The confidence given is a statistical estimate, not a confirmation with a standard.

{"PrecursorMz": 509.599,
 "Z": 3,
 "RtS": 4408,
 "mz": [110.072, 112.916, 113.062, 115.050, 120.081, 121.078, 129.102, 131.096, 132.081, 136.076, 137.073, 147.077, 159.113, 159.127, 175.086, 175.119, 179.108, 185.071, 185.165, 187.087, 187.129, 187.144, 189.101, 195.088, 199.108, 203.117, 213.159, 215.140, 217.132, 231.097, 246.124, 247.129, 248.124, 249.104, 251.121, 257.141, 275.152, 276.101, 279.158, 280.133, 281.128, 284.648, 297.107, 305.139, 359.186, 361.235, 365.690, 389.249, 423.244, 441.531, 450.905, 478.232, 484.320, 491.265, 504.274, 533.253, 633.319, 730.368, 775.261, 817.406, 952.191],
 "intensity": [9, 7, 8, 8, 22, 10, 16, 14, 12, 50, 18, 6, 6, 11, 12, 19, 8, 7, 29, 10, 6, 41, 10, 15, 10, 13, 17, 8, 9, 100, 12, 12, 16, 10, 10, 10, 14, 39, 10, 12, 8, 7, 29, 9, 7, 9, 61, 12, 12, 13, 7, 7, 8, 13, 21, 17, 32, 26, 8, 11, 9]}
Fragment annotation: 175.119 is y_1 +R, 389.249 is y_3 +TI, 504.274 is y_4 +D, 633.319 is y_5 +E, 730.368 is y_6 +P, 365.690 is y_6++, 817.406 is y_7 +S, 215.140 is b_2 +TI, 187.144 is a_2, 110.072 is Imm-H
Sequence: TIGHTVTSPEDTIR (prob. 99%)
PTMs: none | Molecular formula: C64H107N19O24 | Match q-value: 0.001 | Neutral mass: 1525.775 Da | Residues the ladder does not order: T1-I2, G3-T7, T12-I13

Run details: organism=Physcomitrium patens. Sample details: material: protonema; treatment: low light; mixed genotypes: wild type background (plastid roGFP2 sensor line) and gr1 knockout. Digestion of the proteins employed trypsin. Instrument = Q Exactive; fragmentation = HCD.